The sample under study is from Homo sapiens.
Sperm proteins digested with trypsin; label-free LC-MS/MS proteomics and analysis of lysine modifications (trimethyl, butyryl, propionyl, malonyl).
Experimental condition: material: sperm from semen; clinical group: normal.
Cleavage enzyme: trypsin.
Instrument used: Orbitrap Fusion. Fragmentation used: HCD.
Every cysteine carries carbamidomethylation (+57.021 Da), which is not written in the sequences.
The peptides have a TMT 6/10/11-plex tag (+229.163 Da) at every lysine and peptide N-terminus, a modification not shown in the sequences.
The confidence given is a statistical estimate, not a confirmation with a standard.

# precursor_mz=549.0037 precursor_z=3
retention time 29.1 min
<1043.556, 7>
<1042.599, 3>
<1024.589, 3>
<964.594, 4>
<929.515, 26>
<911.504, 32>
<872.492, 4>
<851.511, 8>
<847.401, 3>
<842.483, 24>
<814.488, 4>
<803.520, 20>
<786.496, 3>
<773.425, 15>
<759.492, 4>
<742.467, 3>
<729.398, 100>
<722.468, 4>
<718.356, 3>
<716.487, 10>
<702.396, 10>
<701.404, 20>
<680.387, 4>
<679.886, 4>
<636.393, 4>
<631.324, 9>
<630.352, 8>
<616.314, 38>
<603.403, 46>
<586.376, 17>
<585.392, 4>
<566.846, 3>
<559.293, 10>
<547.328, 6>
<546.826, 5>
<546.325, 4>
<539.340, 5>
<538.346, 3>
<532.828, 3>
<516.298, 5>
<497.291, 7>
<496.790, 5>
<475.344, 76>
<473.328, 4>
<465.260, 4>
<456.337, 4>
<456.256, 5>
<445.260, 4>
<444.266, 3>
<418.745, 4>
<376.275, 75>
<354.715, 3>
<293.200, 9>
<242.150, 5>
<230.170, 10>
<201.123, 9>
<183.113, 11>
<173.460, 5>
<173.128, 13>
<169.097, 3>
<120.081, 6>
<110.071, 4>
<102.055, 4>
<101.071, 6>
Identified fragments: [(376.28, "y1"), (475.34, "y2"), (603.40, "y3"), (716.49, "y4"), (803.52, "y5"), (444.27, "b2"), (559.29, "b3"), (616.31, "b4"), (729.40, "b5"), (842.48, "b6"), (929.52, "b7"), (1042.60, "b8"), (585.39, "y3-H2O"), (586.38, "y3-NH3"), (786.50, "y5-NH3"), (911.50, "b7-H2O"), (1024.59, "b8-H2O"), (701.40, "a5"), (814.49, "a6"), (173.13, "internal IS-CO"), (183.11, "internal IS-H2O"), (201.12, "internal IS"), (242.15, "internal LQ"), (101.07, "imm Q"), (230.17, "intact tag")]
Proposed peptides:
1) VDDGLISLQVK, 99%
Modified residues: only the fixed ones; Monoisotopic mass: 1643.9864 Da; Mass error: +1.8 ppm; Matched intensity: 74%; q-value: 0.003; From protein: Pyruvate kinase PKM (PKM, P14618); Precursor neutral mass: 1643.989 Da; Order not shown by the fragments: V1-D2